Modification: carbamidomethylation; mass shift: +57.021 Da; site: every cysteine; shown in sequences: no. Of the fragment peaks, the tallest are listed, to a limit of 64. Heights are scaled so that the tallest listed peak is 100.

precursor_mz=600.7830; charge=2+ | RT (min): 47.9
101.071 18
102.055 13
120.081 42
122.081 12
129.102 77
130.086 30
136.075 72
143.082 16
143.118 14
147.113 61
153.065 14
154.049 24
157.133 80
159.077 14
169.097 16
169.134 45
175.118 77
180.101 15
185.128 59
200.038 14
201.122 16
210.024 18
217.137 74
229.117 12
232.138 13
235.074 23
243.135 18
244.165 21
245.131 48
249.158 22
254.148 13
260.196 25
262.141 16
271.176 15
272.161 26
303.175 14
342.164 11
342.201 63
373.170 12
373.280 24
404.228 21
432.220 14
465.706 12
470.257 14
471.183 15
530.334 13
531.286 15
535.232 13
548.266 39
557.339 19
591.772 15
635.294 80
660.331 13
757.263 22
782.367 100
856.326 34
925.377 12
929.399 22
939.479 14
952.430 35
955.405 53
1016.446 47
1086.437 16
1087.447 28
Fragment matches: 147.113 (y1 +K) | 262.141 (y2 +D) | 548.266 (y5 +GTQ) | 635.294 (y6 +S) | 782.367 (y7 +F) | 929.399 (y8 +M(ox)) | 1016.446 (y9 +S) | 185.128 (b2 +LA) | 272.161 (b3 +S) | 129.102 (y1-H2O) | 130.086 (y1-NH3) | 373.170 (y3-NH3) | 952.430 (y9-CH4SO) | 535.232 (y10-H2O²⁺) | 254.148 (b3-H2O) | 157.133 (a2) | 244.165 (a3) | 591.772 (parent-H2O²⁺) | 101.071 (imm Q) | 120.081 (imm F)
Rank 1: LASM(ox)FSGTQDK 99%
Modified residues: oxidation on M4
Elemental formula: C50H81N13O19S
Calculated monoisotopic mass: 1199.5492 Da
Explained intensity: 43%
Precursor neutral mass: 1199.551 Da
Stretches of unproven order: L1-A2, G7-Q9

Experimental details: Sample species: Marchantia polymorpha. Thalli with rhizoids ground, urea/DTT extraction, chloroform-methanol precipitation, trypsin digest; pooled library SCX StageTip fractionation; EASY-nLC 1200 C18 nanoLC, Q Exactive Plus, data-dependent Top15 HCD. Recorded for this sample: run type: fraction series; material: thallus with rhizoids; pooled conditions: Tak-1, Tak-2, Mpfer-1, Mpmri-1; extract: strong cation exchange fractionation; fraction: SCX fraction 6. enzyme=trypsin. Data were collected with HCD fragmentation on Q Exactive Plus.